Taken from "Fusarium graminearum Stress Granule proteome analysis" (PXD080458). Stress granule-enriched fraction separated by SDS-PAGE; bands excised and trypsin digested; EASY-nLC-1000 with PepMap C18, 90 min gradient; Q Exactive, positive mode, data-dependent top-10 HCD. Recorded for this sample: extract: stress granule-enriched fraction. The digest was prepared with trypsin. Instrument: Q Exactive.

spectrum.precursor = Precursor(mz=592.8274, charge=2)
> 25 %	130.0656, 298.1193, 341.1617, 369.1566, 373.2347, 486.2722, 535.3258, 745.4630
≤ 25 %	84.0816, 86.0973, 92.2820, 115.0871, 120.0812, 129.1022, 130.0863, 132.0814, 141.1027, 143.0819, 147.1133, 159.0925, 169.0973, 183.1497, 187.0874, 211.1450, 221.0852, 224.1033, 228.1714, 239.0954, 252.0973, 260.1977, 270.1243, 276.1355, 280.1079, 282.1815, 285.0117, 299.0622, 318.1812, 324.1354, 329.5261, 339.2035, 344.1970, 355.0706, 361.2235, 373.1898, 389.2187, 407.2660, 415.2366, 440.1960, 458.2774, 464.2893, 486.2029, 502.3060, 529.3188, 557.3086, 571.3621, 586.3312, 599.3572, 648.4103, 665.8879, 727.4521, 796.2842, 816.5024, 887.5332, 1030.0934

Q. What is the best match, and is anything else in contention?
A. [Gln->pyro-Glu]-QWAAPLAGFIK - near certain

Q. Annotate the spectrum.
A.
- 84.08: imm. K-NH3
- 86.10: imm. L/I
- 115.09: internal AA-CO
- 120.08: imm. F
- 129.10: y1-H2O
- 130.09: y1-NH3
- 141.10: internal AP-CO
- 143.08: internal AA
- 147.11: y1
- 159.09: imm. W
- 169.10: internal AP
- 183.15: internal PL-CO
- 211.15: internal PL
- 260.20: y2
- 270.12: a2
- 276.14: internal AGF
- 280.11: b2-H2O
- 282.18: internal APL
- 298.12: b2
- 318.18: internal GFI
- 339.20: internal PLAG
- 341.16: a3
- 369.16: b3
- 373.23: y7²⁺
- 389.22: internal LAGF
- 407.27: y3
- 440.20: b4
- 464.29: y4
- 486.27: internal PLAGF
- 535.33: y5
- 599.36: internal PLAGFI
- 648.41: y6
- 745.46: y7
- 816.50: y8
- 887.53: y9

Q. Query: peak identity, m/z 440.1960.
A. The identity of the m/z 440.1960 peak is b4: the first 4 residues (QWAA), charge 1+.

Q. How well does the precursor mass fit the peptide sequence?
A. A theoretical m/z of 592.8268 puts the error at +1.1 ppm.

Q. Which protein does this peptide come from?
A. Serine hydrolase domain-containing protein (MDCFG202_LOCUS358351, A0A4V6J8M6, Gibberella zeae), residues 278 to 288 (other genes whose proteins hold it: 1).

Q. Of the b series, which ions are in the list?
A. b2, b3 and b4.